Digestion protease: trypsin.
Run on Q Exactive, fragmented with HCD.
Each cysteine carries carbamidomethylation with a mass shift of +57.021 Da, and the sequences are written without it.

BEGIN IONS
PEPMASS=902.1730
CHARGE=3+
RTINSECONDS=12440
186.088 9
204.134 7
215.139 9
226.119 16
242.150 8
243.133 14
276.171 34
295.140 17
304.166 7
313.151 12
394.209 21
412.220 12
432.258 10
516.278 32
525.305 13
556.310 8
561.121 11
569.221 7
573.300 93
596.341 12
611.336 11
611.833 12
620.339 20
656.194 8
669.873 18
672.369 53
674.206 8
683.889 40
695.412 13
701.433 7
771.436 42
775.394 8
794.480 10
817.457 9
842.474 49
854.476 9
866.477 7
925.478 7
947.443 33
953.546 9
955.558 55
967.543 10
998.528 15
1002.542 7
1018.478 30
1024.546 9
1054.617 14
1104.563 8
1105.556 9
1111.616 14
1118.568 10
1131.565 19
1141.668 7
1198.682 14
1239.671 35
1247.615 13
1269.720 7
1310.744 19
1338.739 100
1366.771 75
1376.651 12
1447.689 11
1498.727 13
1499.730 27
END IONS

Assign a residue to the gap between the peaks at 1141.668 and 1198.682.
The gap is 57.014, which matches glycine (G), residue mass 57.021.

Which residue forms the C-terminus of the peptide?
That is lysine (K).

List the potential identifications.
GQTVLDRLDLQVPAGSVLAVVGPSGAGK
Assignment confidence: 0.99

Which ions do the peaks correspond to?
186.088 b2 | 204.134 y2 | 226.119 int(PAG) | 242.150 int(LQ) | 313.151 int(PAGS) | 412.220 int(PAGSV) | 516.278 y6 | 525.305 int(PAGSVL) | 556.310 b10++ | 573.300 y7 | 611.336 b11-H2O++ | 611.833 b11-H2O++ M+1 | 620.339 b11++ | 669.873 b12++ | 672.369 y8 | 683.889 y16++ | 771.436 y9 | 842.474 y10 | 866.477 b8-NH3 | 955.558 y11 | 967.543 b19++ | 998.528 b9 | 1054.617 y12 | 1111.616 b10 | 1141.668 y13 | 1198.682 y14 | 1239.671 b11 | 1269.720 y15 | 1310.744 a12 | 1338.739 b12 | 1366.771 y16